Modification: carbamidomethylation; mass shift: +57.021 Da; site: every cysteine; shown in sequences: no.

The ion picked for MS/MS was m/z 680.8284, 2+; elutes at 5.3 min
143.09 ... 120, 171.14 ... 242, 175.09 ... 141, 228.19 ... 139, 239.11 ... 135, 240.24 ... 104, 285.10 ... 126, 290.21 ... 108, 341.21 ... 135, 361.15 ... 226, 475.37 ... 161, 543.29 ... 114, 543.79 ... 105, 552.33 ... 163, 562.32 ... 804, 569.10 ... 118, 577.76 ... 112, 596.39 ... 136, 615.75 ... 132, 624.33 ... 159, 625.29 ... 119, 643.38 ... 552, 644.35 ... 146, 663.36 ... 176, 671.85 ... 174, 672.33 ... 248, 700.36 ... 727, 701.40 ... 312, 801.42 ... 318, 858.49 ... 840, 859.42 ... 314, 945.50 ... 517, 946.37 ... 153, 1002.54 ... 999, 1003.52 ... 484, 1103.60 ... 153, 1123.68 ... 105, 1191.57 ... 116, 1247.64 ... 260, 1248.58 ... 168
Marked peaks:
175.09,y1
290.21,y2
361.15,y3
475.37,y4
643.38,y6
700.36,y7
801.42,y8
858.49,y9
945.50,y10
1002.54,y11
1103.60,y12
552.33,y12++
1247.64,y14
624.33,y14++
171.14,b2
341.21,b4-H2O
143.09,a2
543.29,y12-H2O++ or b7-NH3
671.85,parent-H2O++
644.35,y6 13C
701.40,y7 13C
859.42,y9 13C
946.37,y10 13C
1003.52,y11 13C
1248.58,y14 13C
Best candidate: IGSTGSGTGPANADR
How sure: 0.99
Competing matches: -
PTMs: none; Chemical formula: C53H89N19O23; Monoisotopic mass: 1359.6379 Da; Precursor error: +3.2 ppm; Cleavages seen: 13 of 14; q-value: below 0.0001; Protein: Adenylosuccinate synthetase (purA, A9A3Q4); Residues: 120-134; Taxon: Nitrosopumilus maritimus; Neutral mass: 1359.642 Da; Residues whose order the peaks leave open: P10-A11

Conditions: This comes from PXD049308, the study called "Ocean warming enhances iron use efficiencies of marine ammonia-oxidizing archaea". In terms of species, the sample is from Nitrosopumilus maritimus SCM1. Sample conditions: strain: SCM1; material: whole cells; medium: trace metal clean medium with 1 mM ammonia. The proteins were cleaved with trypsin. Tandem mass spectra were obtained on Orbitrap Fusion. Low-resolution MS/MS; allow 0.5 m/z on fragment masses.